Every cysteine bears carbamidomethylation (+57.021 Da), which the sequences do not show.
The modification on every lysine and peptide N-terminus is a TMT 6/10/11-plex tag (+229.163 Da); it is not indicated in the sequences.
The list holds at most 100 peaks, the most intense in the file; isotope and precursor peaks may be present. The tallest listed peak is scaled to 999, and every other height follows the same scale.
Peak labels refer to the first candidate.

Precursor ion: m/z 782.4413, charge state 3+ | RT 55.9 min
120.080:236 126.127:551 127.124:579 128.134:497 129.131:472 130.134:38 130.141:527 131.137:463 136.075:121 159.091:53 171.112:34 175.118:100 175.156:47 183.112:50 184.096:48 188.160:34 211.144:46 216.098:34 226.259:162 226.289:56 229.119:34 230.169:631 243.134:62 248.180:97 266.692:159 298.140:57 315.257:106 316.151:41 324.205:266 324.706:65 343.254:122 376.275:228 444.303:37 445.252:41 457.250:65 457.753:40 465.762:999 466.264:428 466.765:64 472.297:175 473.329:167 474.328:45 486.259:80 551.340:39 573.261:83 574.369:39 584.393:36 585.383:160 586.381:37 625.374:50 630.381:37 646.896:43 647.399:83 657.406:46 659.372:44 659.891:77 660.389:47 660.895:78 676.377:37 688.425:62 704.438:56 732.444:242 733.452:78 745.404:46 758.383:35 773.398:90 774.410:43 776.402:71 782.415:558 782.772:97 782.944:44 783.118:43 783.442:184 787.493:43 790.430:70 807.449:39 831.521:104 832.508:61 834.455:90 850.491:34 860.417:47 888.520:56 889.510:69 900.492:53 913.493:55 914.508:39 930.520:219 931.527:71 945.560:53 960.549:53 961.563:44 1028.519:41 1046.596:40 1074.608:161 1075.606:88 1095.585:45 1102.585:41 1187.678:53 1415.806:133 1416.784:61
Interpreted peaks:
465.762  y6++
230.169  intact tag
127.124  reporter ion
126.127  reporter ion
130.141  reporter ion
128.134  reporter ion
129.131  reporter ion
131.137  reporter ion
466.264  y6++ isotope
324.205  y3++
732.444  b4
120.080  imm F
376.275  y1
930.520  y6
472.297  b2
1074.608  b8
585.383  b3
266.692  y2++
1415.806  b11
343.254  b1
315.257  a1
831.521  b5
1075.606  b8 isotope
647.399  y3
733.452  b4 isotope
931.527  y6 isotope
324.706  y3++ isotope
457.250  y6-NH3++
466.765  y6++ 2nd isotope
243.134  internal-EL
913.493  y6-NH3
1187.678  b9
945.560  b7
745.404  y4-NH3
1028.519  y7-NH3
457.753  y6-NH3++ isotope
807.449  y13++
130.134  reporter ion
444.303  a2
586.381  b3 isotope
630.381  y3-NH3
229.119  internal-ID
Interpretation: IELFVGGELIDPADDRK
Confidence: very strong, 99%
Modifications: only the fixed ones; Calculated mass: 2344.3044 Da; Precursor error: -1.0 ppm; Bond coverage: 12 of 16; Neutral mass: 2344.302 Da; Residues the ladder does not order: I10-D11, P12-D14

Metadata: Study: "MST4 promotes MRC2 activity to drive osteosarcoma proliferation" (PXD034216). The sample was taken from Homo sapiens. The sample: strain: SaOS-2; material: osteosarcoma cells; tmt mix: MST4 overexpression and empty vector control, three replicates each. The proteins were cleaved with trypsin. Setup: Orbitrap Fusion, HCD.